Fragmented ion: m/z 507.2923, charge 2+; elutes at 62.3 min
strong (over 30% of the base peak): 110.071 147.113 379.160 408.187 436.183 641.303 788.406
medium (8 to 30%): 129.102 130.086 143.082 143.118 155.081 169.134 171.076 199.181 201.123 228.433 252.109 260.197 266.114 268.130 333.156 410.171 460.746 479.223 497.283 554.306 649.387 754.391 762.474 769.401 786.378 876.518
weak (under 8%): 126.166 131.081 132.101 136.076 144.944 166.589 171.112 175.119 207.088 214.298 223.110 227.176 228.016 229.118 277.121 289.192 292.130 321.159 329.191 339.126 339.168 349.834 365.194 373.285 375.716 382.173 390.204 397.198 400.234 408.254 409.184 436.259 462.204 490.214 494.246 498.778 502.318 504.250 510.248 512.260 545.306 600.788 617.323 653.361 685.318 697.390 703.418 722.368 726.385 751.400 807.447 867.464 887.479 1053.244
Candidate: HNIFEILK - very strong, 99%
Mods: none
Calculated monoisotopic mass: 1012.5706 Da
Matched intensity: 33%
Cleavages seen: 7 of 7
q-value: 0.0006
Protein match: Poly (ADP-ribose) polymerase family, member 9 (Parp9, A0A8I6AD67)
Precursor neutral mass: 1012.570 Da
Residues whose order the peaks leave open: none
Assignments:
110.071 immonium H
129.102 y1-H2O
130.086 y1-NH3
147.113 y1
252.109 b2
260.197 y2
321.159 b5^2+
365.194 b3
373.285 y3
390.204 int IFE
494.246 b4-H2O
498.778 prec-NH3^2+
502.318 y4
512.260 b4
641.303 b5
649.387 y5
754.391 b6
762.474 y6
867.464 b7
876.518 y7

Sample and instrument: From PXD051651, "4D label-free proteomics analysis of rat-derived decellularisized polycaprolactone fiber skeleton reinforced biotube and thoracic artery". This sample is of Rattus norvegicus origin. Recorded for this sample: material: decellularized polycaprolactone fiber reinforced biotube. The proteins were cleaved with trypsin. Fragment spectra were generated by HCD and measured on Orbitrap Fusion.